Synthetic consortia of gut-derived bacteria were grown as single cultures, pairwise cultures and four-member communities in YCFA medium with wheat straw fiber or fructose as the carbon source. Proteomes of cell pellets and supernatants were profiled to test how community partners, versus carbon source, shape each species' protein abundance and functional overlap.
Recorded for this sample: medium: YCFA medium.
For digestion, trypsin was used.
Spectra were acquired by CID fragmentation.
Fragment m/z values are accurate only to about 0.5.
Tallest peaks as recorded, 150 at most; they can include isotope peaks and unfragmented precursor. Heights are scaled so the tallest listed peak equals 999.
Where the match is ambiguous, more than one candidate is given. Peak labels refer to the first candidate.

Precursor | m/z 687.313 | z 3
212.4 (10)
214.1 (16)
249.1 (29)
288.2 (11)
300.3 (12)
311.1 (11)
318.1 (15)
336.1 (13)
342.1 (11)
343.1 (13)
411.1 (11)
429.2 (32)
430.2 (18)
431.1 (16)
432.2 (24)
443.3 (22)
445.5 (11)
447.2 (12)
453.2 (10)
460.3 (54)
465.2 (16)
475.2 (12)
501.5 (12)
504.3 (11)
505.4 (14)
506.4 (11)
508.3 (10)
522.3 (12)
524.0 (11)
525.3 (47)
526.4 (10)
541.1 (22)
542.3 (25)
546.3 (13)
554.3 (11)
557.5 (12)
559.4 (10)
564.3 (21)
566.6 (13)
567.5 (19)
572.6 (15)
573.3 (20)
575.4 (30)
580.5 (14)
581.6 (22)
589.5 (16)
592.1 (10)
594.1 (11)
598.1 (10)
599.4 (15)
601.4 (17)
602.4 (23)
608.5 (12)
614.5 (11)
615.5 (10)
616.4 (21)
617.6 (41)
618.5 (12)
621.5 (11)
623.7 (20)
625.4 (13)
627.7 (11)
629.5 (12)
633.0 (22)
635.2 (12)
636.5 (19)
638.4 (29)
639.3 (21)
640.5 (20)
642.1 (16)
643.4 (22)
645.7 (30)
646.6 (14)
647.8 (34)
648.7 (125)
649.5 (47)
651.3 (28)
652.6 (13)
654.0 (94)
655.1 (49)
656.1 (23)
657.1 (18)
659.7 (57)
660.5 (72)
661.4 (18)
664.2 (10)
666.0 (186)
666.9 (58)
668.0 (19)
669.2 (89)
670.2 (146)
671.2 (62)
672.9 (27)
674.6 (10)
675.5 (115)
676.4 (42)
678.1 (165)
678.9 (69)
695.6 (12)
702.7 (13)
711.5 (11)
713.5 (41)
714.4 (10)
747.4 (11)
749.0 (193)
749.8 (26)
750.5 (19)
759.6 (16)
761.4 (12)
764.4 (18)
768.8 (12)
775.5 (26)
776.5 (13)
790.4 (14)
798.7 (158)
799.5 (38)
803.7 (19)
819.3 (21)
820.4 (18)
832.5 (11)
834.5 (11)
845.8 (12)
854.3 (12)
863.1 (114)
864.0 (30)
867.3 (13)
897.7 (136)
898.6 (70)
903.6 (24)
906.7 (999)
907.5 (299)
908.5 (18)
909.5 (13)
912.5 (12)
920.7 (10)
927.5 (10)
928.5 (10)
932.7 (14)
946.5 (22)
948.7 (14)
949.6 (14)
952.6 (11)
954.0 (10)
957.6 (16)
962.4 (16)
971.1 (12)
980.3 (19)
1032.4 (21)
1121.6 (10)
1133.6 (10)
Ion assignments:
525.3,y4+
638.4,y5+ +I
775.5,y6+ +H
903.6,y7+ +Q
1032.4,y8+ +E
648.7,y10++ +YT
713.5,y11++ +E
749.0,y12++ +A
798.7,y13++ +V
863.1,y14++ +E
906.7,y15++ +S
654.0,y16+++ +M(+15.99)
249.1,b2+ +TM(+15.99)
564.3,b5+ +SEV
643.4,b11++
526.4,y4+ isotope
776.5,y6+ isotope
Peptide: TM(+15.99)SEVAEYTEQHINYTK
How sure: high
Not ruled out: n/a
Modified residues: oxidation on M2
Formula: C88H134N22O33S
Explained intensity: 36%
Bond coverage: 12 of 16
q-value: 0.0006
Observed mass: 2058.917 Da